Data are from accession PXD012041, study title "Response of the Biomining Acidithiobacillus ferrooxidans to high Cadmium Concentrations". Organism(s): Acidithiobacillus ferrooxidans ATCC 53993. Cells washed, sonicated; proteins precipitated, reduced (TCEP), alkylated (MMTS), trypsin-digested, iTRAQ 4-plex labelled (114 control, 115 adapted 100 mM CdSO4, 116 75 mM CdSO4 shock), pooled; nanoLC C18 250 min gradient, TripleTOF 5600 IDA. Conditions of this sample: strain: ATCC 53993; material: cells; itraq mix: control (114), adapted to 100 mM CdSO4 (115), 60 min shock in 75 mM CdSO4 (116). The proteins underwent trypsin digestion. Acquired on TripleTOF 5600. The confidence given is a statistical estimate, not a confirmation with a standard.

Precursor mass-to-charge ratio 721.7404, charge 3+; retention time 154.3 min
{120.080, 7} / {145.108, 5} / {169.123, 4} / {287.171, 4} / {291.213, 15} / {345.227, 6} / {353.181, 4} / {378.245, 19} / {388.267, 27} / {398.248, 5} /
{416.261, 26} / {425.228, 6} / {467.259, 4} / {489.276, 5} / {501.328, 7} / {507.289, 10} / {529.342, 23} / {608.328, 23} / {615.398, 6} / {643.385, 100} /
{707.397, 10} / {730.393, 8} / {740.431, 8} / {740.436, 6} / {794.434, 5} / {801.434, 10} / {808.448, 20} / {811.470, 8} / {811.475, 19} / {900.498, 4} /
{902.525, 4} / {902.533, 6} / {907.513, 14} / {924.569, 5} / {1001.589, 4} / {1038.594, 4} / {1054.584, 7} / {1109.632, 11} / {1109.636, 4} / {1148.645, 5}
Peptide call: (itraq4)-ISALNPALNAFVTVTESK(itraq4)
Assignment confidence: 0.99
Mods: an iTRAQ 4-plex tag on the N-terminus and an iTRAQ 4-plex tag on K18; Monoisotopic mass: 2162.2191 Da; Bond coverage: 16 of 17; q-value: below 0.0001; Protein match: Glutamyl-tRNA(Gln) amidotransferase subunit A (gatA, A0A2W1K098); Protein's organism: Acidithiobacillus ferrooxidans
Annotation: immonium F at 120.080 | tag ion at 145.108 | y_1 at 291.213 | b_2 at 345.227 | y_2 at 378.245 | a_3 at 388.267 | b_3-H2O at 398.248 | b_3 at 416.261 | PALNA internal at 467.259 | y_3-H2O at 489.276 | y_3 at 507.289 | b_4 at 529.342 | y_4 at 608.328 | b_5 at 643.385 | y_5 at 707.397 | b_6 at 740.436 | y_6 at 808.448 | b_7 at 811.475 | y_7 at 907.513 | b_8 at 924.569 | b_9 at 1038.594 | y_8 at 1054.584 | b_10 at 1109.636